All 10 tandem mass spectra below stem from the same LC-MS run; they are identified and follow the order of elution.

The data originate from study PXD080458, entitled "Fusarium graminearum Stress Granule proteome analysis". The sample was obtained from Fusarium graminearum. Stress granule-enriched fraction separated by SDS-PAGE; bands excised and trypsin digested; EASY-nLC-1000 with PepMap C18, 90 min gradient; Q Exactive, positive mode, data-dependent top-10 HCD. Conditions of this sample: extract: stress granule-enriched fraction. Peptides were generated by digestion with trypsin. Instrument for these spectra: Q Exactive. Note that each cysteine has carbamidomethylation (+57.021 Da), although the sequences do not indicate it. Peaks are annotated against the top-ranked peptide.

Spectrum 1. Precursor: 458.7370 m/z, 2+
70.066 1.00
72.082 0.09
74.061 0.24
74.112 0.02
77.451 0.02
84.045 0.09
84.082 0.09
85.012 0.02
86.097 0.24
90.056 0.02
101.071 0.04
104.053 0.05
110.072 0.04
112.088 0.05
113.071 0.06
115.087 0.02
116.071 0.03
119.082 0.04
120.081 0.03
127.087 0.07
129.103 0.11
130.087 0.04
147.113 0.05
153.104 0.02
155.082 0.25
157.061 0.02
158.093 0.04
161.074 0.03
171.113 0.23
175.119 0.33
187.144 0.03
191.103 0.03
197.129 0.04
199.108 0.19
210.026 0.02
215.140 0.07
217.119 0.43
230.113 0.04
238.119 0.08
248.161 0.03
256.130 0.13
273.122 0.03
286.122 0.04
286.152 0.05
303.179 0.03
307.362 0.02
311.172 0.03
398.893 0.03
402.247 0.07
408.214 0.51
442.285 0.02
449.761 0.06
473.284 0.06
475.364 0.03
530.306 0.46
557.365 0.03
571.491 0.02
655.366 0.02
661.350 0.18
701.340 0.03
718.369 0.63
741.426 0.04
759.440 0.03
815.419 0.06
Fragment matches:
70.07 imm. P
72.08 imm. V
74.06 a(1)
84.05 imm. Q-NH3
101.07 imm. Q
104.05 imm. M
112.09 imm. R-NH3
127.09 int PG-CO
155.08 int PG
158.09 y(1)-NH3
171.11 a(2)
175.12 y(1)
199.11 b(2)
238.12 b(3)-H2O
256.13 b(3)
286.12 int PGM
286.15 y(2)-NH3
303.18 y(2)
402.25 y(3)
408.21 y(8)^2
473.28 y(4)
530.31 y(5)
661.35 y(6)
701.34 y(7)-NH3
718.37 y(7)
815.42 y(8)
Best match: TPGMGAVQR
Match probability: 99%
Alternatives: none
Cleavages seen: 8 of 8
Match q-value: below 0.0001
Organism: Gibberella zeae

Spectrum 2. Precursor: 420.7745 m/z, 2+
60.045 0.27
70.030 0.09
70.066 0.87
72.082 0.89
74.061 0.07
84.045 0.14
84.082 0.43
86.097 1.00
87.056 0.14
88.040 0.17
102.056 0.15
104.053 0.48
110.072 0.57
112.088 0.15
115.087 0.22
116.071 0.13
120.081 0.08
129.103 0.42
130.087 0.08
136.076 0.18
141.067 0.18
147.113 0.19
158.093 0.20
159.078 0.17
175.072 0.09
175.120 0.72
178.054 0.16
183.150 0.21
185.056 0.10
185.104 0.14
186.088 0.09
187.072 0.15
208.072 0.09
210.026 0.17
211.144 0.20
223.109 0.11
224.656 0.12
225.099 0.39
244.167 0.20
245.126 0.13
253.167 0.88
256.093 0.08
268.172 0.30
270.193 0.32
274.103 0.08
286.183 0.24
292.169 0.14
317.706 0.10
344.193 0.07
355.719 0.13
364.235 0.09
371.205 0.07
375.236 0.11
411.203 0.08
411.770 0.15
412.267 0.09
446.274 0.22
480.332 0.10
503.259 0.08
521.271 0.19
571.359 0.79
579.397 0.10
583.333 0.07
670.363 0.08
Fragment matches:
60.05 imm. S
70.07 imm. P
72.08 imm. V
86.10 imm. L/I
112.09 imm. R-NH3
158.09 y(1)-NH3
175.12 y(1)
183.15 int PI-CO
211.14 int PI
245.13 y(2)-NH3
253.17 b(2)-NH3
270.19 b(2)
286.18 y(5)^2
344.19 y(3)-NH3
355.72 y(6)-NH3^2
364.24 y(6)^2
411.77 precursor-H2O^2
412.27 precursor-NH3^2
480.33 b(4)
571.36 y(5)
579.40 b(5)
Best match: IRPIVSR
Match probability: 95%
Alternatives: none
Cleavages seen: 5 of 6
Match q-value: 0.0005
Likely interfering peptide: SHKPIVDSAASHASLR, charge 4, m/z 419.73; its peaks: b(2) 225.10, y(3) 375.24, y(4) 446.27, y(5) 583.33, y(6) 670.36

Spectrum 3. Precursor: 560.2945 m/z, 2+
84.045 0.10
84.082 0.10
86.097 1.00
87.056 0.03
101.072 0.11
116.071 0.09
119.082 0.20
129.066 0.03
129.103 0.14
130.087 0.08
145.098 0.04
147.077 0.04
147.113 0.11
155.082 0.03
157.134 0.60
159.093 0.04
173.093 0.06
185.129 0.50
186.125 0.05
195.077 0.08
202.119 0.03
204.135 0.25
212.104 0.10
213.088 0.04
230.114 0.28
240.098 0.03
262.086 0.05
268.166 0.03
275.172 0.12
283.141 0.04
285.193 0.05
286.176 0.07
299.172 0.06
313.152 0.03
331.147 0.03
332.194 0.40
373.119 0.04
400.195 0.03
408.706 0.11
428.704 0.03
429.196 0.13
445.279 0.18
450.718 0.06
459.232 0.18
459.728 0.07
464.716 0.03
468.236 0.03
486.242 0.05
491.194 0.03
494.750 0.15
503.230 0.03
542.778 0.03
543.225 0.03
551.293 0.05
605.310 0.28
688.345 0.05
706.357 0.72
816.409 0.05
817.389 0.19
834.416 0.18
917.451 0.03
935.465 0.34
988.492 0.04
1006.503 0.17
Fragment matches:
84.05 imm. Q-NH3
84.08 imm. K-NH3
86.10 imm. L/I
101.07 imm. Q
129.07 int GA
129.10 y(1)-H2O
130.09 y(1)-NH3
145.10 int AT-CO
147.11 y(1)
155.08 int AT-H2O
157.13 a(2)
173.09 int AT
185.13 b(2)
186.13 y(2)-H2O
202.12 int TQ-CO
204.14 y(2)
212.10 int TQ-H2O
230.11 int TQ
262.09 int TC
268.17 b(3)-H2O
275.17 y(3)
286.18 b(3)
299.17 int LGAG
331.15 int CLG
332.19 y(4)
408.71 y(8)-H2O^2
445.28 y(5)
459.23 y(9)-H2O^2
468.24 y(9)^2
491.19 int TQTC
494.75 y(10)-H2O^2
503.23 int QTCL
551.29 precursor-H2O^2
605.31 y(6)
688.35 y(7)-H2O
706.36 y(7)
816.41 y(8)-H2O
817.39 y(8)-NH3
834.42 y(8)
917.45 y(9)-H2O
935.47 y(9)
988.49 y(10)-H2O
1006.50 y(10)
Best match: LATQTCLGAGK
Match probability: 99%
Alternatives: none
Cleavages seen: 10 of 10
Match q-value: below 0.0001
Organism: Gibberella zeae

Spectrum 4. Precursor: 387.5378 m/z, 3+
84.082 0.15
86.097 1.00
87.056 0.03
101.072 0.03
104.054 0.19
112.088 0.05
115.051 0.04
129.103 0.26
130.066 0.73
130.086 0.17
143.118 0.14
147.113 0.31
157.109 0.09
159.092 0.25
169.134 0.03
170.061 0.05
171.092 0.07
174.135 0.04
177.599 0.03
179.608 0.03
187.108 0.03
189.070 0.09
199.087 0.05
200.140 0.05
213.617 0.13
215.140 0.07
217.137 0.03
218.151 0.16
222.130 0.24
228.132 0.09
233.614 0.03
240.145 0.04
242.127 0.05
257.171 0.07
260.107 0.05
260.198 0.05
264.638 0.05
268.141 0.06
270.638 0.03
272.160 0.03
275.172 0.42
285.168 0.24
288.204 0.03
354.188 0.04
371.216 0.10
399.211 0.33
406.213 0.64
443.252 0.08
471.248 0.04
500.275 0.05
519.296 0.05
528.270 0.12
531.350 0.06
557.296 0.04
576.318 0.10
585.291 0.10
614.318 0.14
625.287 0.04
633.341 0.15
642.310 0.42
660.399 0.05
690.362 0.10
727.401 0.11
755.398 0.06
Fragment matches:
84.08 imm. K-NH3
86.10 imm. L/I
87.06 int GG-CO
101.07 imm. Q
104.05 imm. M
112.09 imm. R-NH3
115.05 int GG
129.10 y(1)-H2O
130.09 y(1)-NH3
147.11 y(1)
159.09 imm. W
189.07 int MG
200.14 y(2)-H2O
218.15 y(2)
257.17 a(2)
260.11 int MGA
264.64 b(4)^2
268.14 b(2)-NH3
275.17 y(3)
285.17 b(2)
406.21 y(4)
443.25 a(3)
471.25 b(3)
500.28 a(4)
519.30 y(5)
528.27 b(4)
557.30 a(5)
576.32 y(6)
585.29 b(5)
614.32 a(6)
625.29 b(6)-NH3
633.34 y(7)
642.31 b(6)
690.36 y(8)
727.40 a(7)
755.40 b(7)
Best match: RQWGGGIMGAK
Match probability: 99%
Alternatives: none
Cleavages seen: 9 of 10
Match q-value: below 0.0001
Organism: Gibberella zeae

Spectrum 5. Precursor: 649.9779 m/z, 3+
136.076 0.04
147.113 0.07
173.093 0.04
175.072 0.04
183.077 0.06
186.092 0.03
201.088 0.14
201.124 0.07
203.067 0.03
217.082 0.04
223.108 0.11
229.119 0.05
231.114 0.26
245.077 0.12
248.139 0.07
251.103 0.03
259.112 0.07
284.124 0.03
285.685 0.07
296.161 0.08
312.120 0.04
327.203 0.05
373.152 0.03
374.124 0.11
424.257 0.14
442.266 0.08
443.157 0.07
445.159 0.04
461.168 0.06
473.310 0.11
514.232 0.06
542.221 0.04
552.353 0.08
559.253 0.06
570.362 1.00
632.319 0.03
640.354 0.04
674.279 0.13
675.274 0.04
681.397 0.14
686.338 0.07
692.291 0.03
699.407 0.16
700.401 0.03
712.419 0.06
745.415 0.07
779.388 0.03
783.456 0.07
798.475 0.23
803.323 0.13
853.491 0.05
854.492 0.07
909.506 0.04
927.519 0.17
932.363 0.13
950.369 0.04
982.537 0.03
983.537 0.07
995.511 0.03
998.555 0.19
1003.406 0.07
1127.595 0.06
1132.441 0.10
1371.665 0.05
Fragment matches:
147.11 y(1)
173.09 int EA-CO
175.07 int DS-CO
183.08 int EA-H2O
201.09 int EA
201.12 int EV-CO
203.07 int DS
217.08 int DE-CO
229.12 int EV
245.08 int DE
248.14 a(2)
259.11 b(2)-NH3
285.69 y(5)^2
296.16 int PPT
327.20 int PTK
373.15 b(3)-H2O
424.26 int PPTK
445.16 int DEEA
461.17 b(4)-NH3
473.31 y(4)
552.35 y(5)-H2O
559.25 b(5)-H2O
570.36 y(5)
674.28 b(6)-H2O
681.40 y(6)-H2O
686.34 y(12)^2
692.29 b(6)
699.41 y(6)
779.39 y(14)^2
798.48 y(7)
803.32 b(7)-H2O
909.51 y(8)-H2O
927.52 y(8)
932.36 b(8)-H2O
950.37 b(8)
998.56 y(9)
1003.41 b(9)-H2O
1127.60 y(10)
1132.44 b(10)-H2O
1371.67 y(12)
Best match: QFDSVDEEAEVEPPTKK
Match probability: 99%
Alternatives: none
Cleavages seen: 11 of 16
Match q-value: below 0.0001

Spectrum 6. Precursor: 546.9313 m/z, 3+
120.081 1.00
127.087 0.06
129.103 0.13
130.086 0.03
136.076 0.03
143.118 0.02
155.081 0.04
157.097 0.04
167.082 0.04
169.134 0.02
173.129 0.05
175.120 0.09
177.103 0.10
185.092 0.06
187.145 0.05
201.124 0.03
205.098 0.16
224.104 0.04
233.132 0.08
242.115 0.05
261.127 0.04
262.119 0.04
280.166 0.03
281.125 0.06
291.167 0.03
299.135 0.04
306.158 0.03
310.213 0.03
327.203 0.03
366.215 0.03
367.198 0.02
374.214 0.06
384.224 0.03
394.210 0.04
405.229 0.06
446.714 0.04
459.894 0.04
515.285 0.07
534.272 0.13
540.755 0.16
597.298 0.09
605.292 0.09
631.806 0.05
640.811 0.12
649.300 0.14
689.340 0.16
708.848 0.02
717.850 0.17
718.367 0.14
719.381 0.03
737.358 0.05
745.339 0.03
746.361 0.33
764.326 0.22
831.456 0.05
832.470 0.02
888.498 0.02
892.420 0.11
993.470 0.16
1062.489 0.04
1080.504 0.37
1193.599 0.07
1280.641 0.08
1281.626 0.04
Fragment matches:
120.08 imm. F
127.09 int GP-CO
155.08 int GP
157.10 int PS-CO
167.08 int PS-H2O
173.13 int SL-CO
175.12 y(1)
177.10 a(2)
185.09 int PS
201.12 int SL
205.10 b(2)
224.10 int GPS-H2O
242.12 int GPS
262.12 b(3)
299.14 int GGPS
306.16 y(2)
405.23 y(3)
446.71 y(7)^2
459.89 y(12)^3
534.27 y(4)
540.76 y(9)^2
597.30 y(10)^2
631.81 y(11)-H2O^2
640.81 y(11)^2
649.30 y(5)
689.34 y(12)^2
708.85 y(13)-H2O^2
717.85 y(13)^2
737.36 y(14)-H2O^2
746.36 y(14)^2
764.33 y(6)
892.42 y(7)
993.47 y(8)
1062.49 y(9)-H2O
1080.50 y(9)
Best match: FGGPSLSTKDDEVMR
Match probability: 99%
Alternatives: none
Cleavages seen: 14 of 14
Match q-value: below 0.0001
Organism: Gibberella zeae

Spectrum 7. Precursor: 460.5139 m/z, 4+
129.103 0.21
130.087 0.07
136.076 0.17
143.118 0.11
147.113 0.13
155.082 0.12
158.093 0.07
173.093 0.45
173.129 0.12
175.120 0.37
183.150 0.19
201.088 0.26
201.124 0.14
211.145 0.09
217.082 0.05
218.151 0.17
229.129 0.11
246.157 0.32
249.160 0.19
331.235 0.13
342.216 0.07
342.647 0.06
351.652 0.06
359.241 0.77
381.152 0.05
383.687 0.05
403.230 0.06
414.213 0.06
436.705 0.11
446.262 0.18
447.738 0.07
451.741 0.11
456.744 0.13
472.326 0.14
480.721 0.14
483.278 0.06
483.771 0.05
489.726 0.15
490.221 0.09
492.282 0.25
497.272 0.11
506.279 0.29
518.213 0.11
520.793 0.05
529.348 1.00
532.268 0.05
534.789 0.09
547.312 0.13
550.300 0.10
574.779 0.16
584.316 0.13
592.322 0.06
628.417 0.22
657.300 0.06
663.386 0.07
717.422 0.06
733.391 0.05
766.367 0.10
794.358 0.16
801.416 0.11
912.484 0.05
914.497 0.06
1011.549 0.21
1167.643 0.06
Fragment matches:
158.09 y(1)-NH3
173.09 a(2)
175.12 y(1)
201.09 b(2)
229.13 y(2)-NH3
246.16 y(2)
342.22 y(3)-NH3
359.24 y(3)
472.33 y(4)
529.35 y(5)
628.42 y(6)
Best match: AEPLKNDKDTVVGIIAR
Match probability: 90%
Alternatives: none
Cleavages seen: 7 of 16
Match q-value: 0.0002
Organism: Gibberella zeae
Likely interfering peptide: YIHDQHPSIGFTDLAK, charge 4, m/z 461.24; its peaks: y(1) 147.11, y(2) 218.15, y(3) 331.24, b(3) 414.21, y(4) 446.26, y(5) 547.31, b(5) 657.30, b(6) 794.36

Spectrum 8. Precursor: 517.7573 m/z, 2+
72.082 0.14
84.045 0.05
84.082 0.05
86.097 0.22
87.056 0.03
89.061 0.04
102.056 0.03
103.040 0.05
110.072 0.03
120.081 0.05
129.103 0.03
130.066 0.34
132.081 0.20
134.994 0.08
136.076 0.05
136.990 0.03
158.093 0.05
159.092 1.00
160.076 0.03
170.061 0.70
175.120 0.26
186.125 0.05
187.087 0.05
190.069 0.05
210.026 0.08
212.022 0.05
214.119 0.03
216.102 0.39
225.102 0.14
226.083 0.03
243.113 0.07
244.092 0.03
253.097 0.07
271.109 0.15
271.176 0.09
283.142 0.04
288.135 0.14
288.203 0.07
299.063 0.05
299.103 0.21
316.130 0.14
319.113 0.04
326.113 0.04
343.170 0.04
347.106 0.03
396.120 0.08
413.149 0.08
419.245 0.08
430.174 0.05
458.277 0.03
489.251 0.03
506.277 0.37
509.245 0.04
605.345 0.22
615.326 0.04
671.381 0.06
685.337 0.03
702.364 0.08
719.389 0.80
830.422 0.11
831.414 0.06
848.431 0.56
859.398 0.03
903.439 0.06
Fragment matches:
72.08 imm. V
84.05 imm. E-H2O
86.10 imm. L/I
87.06 imm. N
102.06 imm. E
158.09 y(1)-NH3
159.09 imm. W
175.12 y(1)
186.13 int NV-CO
214.12 int NV
226.08 int EN-H2O
244.09 int EN
271.18 y(2)-NH3
288.14 a(2)
288.20 y(2)
316.13 b(2)
413.15 b(3)-NH3
419.25 y(3)
430.17 b(3)
489.25 y(4)-NH3
506.28 y(4)
509.25 precursor-NH3^2
605.35 y(5)
702.36 y(6)-NH3
719.39 y(6)
830.42 y(7)-H2O
848.43 y(7)
Best match: WENVSMLR
Match probability: 99%
Alternatives: none
Cleavages seen: 7 of 7
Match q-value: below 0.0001
Organism: Gibberella zeae

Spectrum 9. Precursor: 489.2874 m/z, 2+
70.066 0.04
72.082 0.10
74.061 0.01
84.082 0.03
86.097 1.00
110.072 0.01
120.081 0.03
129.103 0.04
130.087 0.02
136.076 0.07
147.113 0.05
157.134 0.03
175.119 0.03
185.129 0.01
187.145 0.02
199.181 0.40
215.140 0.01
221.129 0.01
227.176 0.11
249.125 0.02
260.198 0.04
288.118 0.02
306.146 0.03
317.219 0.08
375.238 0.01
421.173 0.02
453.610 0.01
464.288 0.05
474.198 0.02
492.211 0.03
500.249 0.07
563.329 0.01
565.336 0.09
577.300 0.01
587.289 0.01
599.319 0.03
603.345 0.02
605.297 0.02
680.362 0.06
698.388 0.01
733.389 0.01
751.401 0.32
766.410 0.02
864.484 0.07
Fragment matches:
74.06 imm. T
84.08 imm. K-NH3
86.10 imm. L/I
120.08 imm. F
129.10 y(1)-H2O
130.09 y(1)-NH3
147.11 y(1)
157.13 int LA-CO
185.13 int LA
199.18 a(2)
221.13 int TF-CO
227.18 b(2)
249.13 int TF
260.20 y(2)
288.12 int ADT
306.15 int TFG
317.22 y(3)
421.17 int DTFG
464.29 y(4)
565.34 y(5)
680.36 y(6)
733.39 y(7)-H2O
751.40 y(7)
864.48 y(8)
Best match: LLADTFGLK
Match probability: 99%
Alternatives: none
Cleavages seen: 8 of 8
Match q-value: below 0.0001
Organism: Gibberella zeae

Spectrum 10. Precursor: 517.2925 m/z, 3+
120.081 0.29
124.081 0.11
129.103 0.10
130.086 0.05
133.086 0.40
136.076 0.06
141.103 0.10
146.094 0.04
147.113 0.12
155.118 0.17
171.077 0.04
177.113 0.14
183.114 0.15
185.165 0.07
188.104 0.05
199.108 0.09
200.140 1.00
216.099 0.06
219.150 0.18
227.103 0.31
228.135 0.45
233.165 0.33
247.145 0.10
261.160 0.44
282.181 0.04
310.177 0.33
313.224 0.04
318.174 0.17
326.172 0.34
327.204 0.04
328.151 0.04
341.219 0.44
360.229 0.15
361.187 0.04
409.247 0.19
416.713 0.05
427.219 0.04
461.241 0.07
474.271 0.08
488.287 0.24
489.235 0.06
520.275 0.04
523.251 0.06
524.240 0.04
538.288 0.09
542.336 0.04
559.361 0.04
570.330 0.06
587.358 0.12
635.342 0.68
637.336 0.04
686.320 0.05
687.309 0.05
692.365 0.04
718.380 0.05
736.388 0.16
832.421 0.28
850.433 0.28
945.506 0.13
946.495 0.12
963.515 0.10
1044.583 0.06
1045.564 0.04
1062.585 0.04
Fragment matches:
120.08 imm. F
129.10 y(1)-H2O
130.09 y(1)-NH3
136.08 imm. Y
147.11 y(1)
188.10 int NT-CO
199.11 int TP
200.14 a(2)
216.10 int NT
219.15 int FV-CO
227.10 int PE
228.14 b(2)
233.17 int LF-CO
247.15 int FV
261.16 int LF
310.18 y(2)
313.22 a(3)
318.17 y(5)^2
326.17 int PEV
327.20 int VIN
328.15 int TPE
341.22 b(3)
360.23 int LFV
409.25 y(3)
416.71 y(7)-H2O^2
427.22 int TPEV
474.27 int FVIN
488.29 b(4)
489.24 int PEVY
520.28 y(4)-H2O
538.29 y(4)
559.36 a(5)
570.33 b(5)-NH3
587.36 b(5)
635.34 y(5)
718.38 y(6)-H2O
736.39 y(6)
832.42 y(7)-H2O
850.43 y(7)
945.51 y(8)-H2O
946.50 y(8)-NH3
963.52 y(8)
1044.58 y(9)-H2O
1045.56 y(9)-NH3
1062.59 y(9)
Best match: NILFVINTPEVYK
Match probability: 99%
Alternatives: none
Cleavages seen: 11 of 12
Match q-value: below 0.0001
Organism: Gibberella zeae